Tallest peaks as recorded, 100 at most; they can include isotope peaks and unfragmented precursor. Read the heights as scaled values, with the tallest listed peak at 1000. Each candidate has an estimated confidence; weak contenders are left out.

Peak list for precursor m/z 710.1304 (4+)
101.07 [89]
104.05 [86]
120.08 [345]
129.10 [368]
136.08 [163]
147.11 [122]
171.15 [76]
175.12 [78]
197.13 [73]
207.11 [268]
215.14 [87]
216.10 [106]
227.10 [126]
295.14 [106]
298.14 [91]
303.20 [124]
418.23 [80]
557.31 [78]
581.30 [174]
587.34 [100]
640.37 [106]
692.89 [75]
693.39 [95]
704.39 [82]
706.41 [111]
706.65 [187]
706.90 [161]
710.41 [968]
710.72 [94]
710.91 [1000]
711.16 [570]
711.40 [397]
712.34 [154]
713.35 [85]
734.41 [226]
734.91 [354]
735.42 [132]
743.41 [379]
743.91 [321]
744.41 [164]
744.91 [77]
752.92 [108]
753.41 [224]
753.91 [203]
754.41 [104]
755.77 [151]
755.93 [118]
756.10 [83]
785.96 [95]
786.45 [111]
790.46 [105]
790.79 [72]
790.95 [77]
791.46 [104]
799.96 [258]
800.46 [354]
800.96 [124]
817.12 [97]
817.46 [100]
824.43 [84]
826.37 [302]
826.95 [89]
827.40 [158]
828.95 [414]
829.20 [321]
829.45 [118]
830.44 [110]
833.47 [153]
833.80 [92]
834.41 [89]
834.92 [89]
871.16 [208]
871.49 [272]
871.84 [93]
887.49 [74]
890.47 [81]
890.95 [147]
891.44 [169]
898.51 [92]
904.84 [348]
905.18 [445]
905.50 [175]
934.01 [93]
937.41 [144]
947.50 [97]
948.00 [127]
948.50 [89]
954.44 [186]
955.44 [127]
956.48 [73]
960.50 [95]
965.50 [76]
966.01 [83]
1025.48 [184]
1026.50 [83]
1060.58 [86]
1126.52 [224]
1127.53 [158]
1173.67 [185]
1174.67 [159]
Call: TNNKVKVELFPGGTLLTAQNMYDGVK
Posterior probability: 0.99
Mods: none | Chemical formula: C126H205N33O39S | Calculated monoisotopic mass: 2836.4793 Da | Matched intensity: 36% | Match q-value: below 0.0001 | Protein match: TRAP-type C4-dicarboxylate transport system, substrate-binding protein (SAMN02745219_00230, A0A1M6APT6) | Protein positions: 72-97 | Precursor neutral mass: 2836.492 Da | Order not fixed by the main ion series: T1-N2, N3-V5, K6-F10, P11-G13, G24-V25
Assignments:
mz,ion
743.41,b14²⁺
129.10,y1-H2O
734.91,b14-NH3²⁺
800.46,b15²⁺ 13C
120.08,F immonium
743.91,b14²⁺ 13C
826.37,y7
799.96,b15²⁺
734.41,b14-H2O²⁺
1126.52,y10
954.44,y8
1173.67,b10
1025.48,y9
581.30,y5
744.41,b14²⁺ 13C2
136.08,Y immonium
1174.67,b10 13C
1127.53,y10 13C
712.34,y6
937.41,y8-NH3
955.44,y8 13C
303.20,y3
800.96,b15²⁺ 13C2
147.11,y1
216.10,b2
587.34,b10²⁺
934.01,b18-NH3²⁺
898.51,b17-NH3²⁺
101.07,Q immonium
104.05,M immonium
418.23,y4
557.31,b5
744.91,b14²⁺ 13C3
692.89,b13²⁺

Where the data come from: Biological source: Desulfofundulus sp. TPOSR. Cleavage enzyme: trypsin. The spectra come from Orbitrap Exploris 480, and fragmentation was by HCD.